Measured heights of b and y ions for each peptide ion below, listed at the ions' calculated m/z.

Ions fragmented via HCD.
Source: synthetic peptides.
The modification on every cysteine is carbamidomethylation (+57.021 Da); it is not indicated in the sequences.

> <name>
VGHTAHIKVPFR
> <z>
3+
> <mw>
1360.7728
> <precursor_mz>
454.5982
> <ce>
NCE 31
157.097:7.1 [b2]
175.119:20.1 [y1]
210.124:5.6 [y3 2+]
259.658:0.9 [y4 2+]
294.156:11.7 [b3]
302.154:14.9 [b6 2+]
322.187:6.3 [y2]
323.705:9.7 [y5 2+]
380.247:8.7 [y6 2+]
395.204:2.3 [b4]
419.240:100.0 [y3]
422.743:15.7 [b8 2+]
448.777:16.0 [y7 2+]
466.241:5.0 [b5]
472.277:7.6 [b9 2+]
484.295:10.7 [y8 2+]
518.309:62.2 [y4]
520.804:0.9 [b10 2+]
534.819:47.5 [y9 2+]
594.338:8.8 [b11 2+]
603.300:23.5 [b6]
631.859:44.5 [y11 2+]
646.404:64.1 [y5]
759.488:16.3 [y6]
844.479:2.4 [b8]
896.547:6.5 [y7]
967.584:4.4 [y8]
1068.631:3.9 [y9]
//

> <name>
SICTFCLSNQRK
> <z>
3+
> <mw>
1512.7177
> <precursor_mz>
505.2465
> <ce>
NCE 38
147.113:10.0 [y1]
201.123:21.7 [b2]
216.140:1.5 [y3 2+]
303.214:6.9 [y2]
316.677:2.9 [y5 2+]
361.154:6.6 [b3]
373.219:5.5 [y6 2+]
431.272:9.5 [y3]
453.235:24.2 [y7 2+]
526.769:20.8 [y8 2+]
545.315:22.5 [y4]
577.293:12.6 [y9 2+]
632.347:100.0 [y5]
657.308:16.3 [y10 2+]
745.432:61.6 [y6]
905.462:88.7 [y7]
1052.531:55.7 [y8]
1153.578:9.5 [y9]
//

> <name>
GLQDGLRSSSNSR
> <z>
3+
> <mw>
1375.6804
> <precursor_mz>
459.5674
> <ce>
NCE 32
171.113:8.4 [b2]
175.119:4.3 [y1]
262.151:0.9 [y2]
299.171:0.7 [b3]
376.194:2.6 [y3]
397.199:11.9 [y7 2+]
453.741:1.8 [y8 2+]
463.226:4.8 [y4]
482.252:57.5 [y9 2+]
539.765:42.1 [y10 2+]
550.258:3.4 [y5]
603.795:100.0 [y11 2+]
637.290:7.7 [y6]
//

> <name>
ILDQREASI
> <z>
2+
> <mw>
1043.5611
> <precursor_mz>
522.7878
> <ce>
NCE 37
132.102:11.9 [y1]
219.134:14.2 [y2]
227.175:11.6 [b2]
342.202:1.9 [b3]
378.206:0.5 [b6 2+]
419.214:0.3 [y4]
470.261:0.3 [b4]
575.315:6.4 [y5]
626.362:2.7 [b5]
703.373:83.2 [y6]
755.405:6.0 [b6]
818.400:100.0 [y7]
826.442:5.8 [b7]
913.474:8.1 [b8]
931.484:47.0 [y8]
//

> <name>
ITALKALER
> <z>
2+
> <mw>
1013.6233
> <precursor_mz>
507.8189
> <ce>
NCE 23
175.119:17.1 [y1]
215.139:25.9 [b2]
286.176:17.7 [b3]
304.162:3.4 [y2]
308.692:2.8 [y5 2+]
365.235:5.6 [y6 2+]
399.260:20.0 [b4]
400.753:83.0 [y7 2+]
417.246:11.5 [y3]
451.277:100.0 [y8 2+]
488.283:53.7 [y4]
527.355:8.1 [b5]
598.392:5.8 [b6]
616.378:60.3 [y5]
711.476:2.8 [b7]
729.462:24.2 [y6]
800.499:48.6 [y7]
840.519:13.7 [b8]
901.547:8.9 [y8]
//

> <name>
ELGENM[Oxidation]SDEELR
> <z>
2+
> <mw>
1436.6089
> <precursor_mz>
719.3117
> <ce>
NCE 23
175.119:28.1 [y1]
243.134:21.3 [b2]
288.203:25.4 [y2]
300.155:3.3 [b3]
417.246:18.3 [y3]
429.198:7.8 [b4]
505.216:46.0 [y8 2+]
543.241:4.6 [b5]
546.288:20.2 [y4]
569.738:9.9 [y9 2+]
598.248:100.0 [y10 2+]
654.790:13.1 [y11 2+]
661.315:23.3 [y5]
690.276:6.8 [b6]
748.347:63.7 [y6]
892.335:3.0 [b8]
895.383:33.6 [y7]
1009.425:64.4 [y8]
1021.378:4.3 [b9]
1138.468:10.5 [y9]
1150.421:5.1 [b10]
1195.490:50.2 [y10]
1263.505:2.6 [b11]
//

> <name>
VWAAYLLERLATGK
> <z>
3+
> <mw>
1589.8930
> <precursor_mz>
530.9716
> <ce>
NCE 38
147.113:35.6 [y1]
204.134:43.3 [y2]
286.155:48.3 [b2]
305.182:35.1 [y3]
357.192:8.3 [b3]
376.219:15.3 [y4]
444.269:16.0 [y8 2+]
489.303:11.3 [y5]
500.811:30.8 [y9 2+]
582.343:53.4 [y10 2+]
617.861:43.2 [y11 2+]
645.404:21.5 [y6]
653.380:76.2 [y12 2+]
746.420:19.0 [y13 2+]
774.447:53.5 [y7]
817.461:9.8 [b7]
887.531:100.0 [y8]
1000.615:65.6 [y9]
1102.604:8.5 [b9]
1163.678:25.5 [y10]
1234.715:22.0 [y11]
//

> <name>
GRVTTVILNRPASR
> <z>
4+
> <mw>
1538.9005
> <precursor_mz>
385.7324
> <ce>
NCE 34
175.119:52.8 [y1]
214.130:10.0 [b2]
258.150:1.0 [b5 2+]
262.151:2.7 [y2]
293.675:4.1 [y5 2+]
313.198:3.4 [b3]
333.188:3.3 [y3]
350.696:25.4 [y6 2+]
407.238:100.0 [y7 2+]
414.246:7.4 [b4]
430.241:28.1 [y4]
463.780:99.3 [y8 2+]
513.314:14.6 [y9 2+]
515.294:30.7 [b5]
563.838:2.4 [y10 2+]
614.362:15.7 [b6]
727.446:1.3 [b7]
//

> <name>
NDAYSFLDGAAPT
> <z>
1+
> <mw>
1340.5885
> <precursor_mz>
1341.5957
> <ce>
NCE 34
217.118:28.9 [y2]
230.077:55.2 [b2]
288.155:4.3 [y3]
301.114:100.0 [b3]
464.178:18.4 [b4]
551.210:10.7 [b5]
644.325:4.4 [y7]
698.278:5.4 [b6]
811.362:3.5 [b7]
926.389:1.3 [b8]
983.411:3.0 [b9]
1054.448:2.6 [b10]
//

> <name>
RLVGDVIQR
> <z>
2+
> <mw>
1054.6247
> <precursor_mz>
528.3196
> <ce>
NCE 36
175.119:59.2 [y1]
270.192:2.8 [b2]
303.178:5.9 [y2]
369.261:3.3 [b3]
377.235:0.5 [b7 2+]
416.262:4.9 [y3]
426.282:3.8 [b4]
515.330:83.6 [y4]
541.309:100.0 [b5]
630.357:4.3 [y5]
640.378:55.2 [b6]
687.378:20.3 [y6]
753.462:37.8 [b7]
786.447:35.5 [y7]
881.520:23.4 [b8]
899.531:39.6 [y8]
//

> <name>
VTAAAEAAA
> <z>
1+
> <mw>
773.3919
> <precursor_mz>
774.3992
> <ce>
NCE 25
161.092:1.4 [y2]
201.123:2.1 [b2]
232.129:2.3 [y3]
272.160:5.9 [b3]
343.198:16.1 [b4]
361.172:6.4 [y4]
432.209:7.8 [y5]
503.246:4.3 [y6]
543.277:56.4 [b6]
574.283:5.4 [y7]
614.314:100.0 [b7]
685.352:71.1 [b8]
//

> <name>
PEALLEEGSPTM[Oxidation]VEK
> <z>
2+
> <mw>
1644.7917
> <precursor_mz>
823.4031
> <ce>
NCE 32
147.113:7.1 [y1]
227.103:52.6 [b2]
276.155:6.7 [y2]
298.140:100.0 [b3]
375.224:4.7 [y3]
411.224:48.7 [b4]
522.259:7.1 [y4]
524.308:9.2 [b5]
653.350:5.6 [b6]
720.360:20.1 [y6]
782.393:4.4 [b7]
807.392:5.1 [y7]
839.415:2.0 [b8]
864.413:18.5 [y8]
926.447:2.8 [b9]
993.456:13.0 [y9]
1122.498:21.4 [y10]
1235.582:19.1 [y11]
1348.667:5.3 [y12]
1419.704:4.0 [y13]
//

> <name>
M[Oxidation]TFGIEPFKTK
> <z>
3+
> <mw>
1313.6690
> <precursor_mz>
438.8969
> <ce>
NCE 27
147.113:3.2 [y1]
248.160:6.5 [y2]
249.090:11.7 [b2]
310.692:46.4 [y5 2+]
375.213:3.2 [y6 2+]
376.255:9.2 [y3]
396.159:4.0 [b3]
431.755:4.3 [y7 2+]
453.180:16.1 [b4]
460.266:36.8 [y8 2+]
523.324:14.7 [y4]
533.800:41.3 [y9 2+]
566.264:12.3 [b5]
584.324:6.8 [y10 2+]
620.377:100.0 [y5]
695.307:2.5 [b6]
749.419:16.6 [y6]
862.503:2.9 [y7]
919.525:9.8 [y8]
//